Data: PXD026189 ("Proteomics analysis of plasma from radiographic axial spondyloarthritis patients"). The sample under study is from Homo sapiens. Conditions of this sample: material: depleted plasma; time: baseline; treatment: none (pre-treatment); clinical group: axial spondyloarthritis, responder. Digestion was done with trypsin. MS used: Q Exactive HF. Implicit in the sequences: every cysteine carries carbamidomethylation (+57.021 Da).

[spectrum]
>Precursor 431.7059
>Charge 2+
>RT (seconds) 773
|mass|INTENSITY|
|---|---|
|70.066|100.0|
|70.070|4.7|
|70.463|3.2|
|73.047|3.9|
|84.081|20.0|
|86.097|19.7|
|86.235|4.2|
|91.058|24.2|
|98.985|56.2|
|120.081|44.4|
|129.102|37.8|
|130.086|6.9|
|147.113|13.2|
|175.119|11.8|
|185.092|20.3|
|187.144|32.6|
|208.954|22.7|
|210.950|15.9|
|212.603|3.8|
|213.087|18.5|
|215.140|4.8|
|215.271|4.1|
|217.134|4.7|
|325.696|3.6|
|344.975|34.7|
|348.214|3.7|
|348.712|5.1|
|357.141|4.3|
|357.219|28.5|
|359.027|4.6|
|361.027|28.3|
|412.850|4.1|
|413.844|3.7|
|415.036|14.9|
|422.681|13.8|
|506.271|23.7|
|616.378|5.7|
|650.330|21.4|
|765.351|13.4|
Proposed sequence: PDGSPAYR
P(correct): 0.95
Other contenders: none
Mods: none; Theoretical neutral mass: 861.3981 Da; Share of listed intensity explained: 31%; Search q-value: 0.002; From protein: Complement C3 (C3, P01024); Taxon: Homo sapiens
Peak identities:
Imm-P 70.066
y1 175.119
a2 185.092
b2 213.087
b4 357.141
y4 506.271
y6 650.330
y7 765.351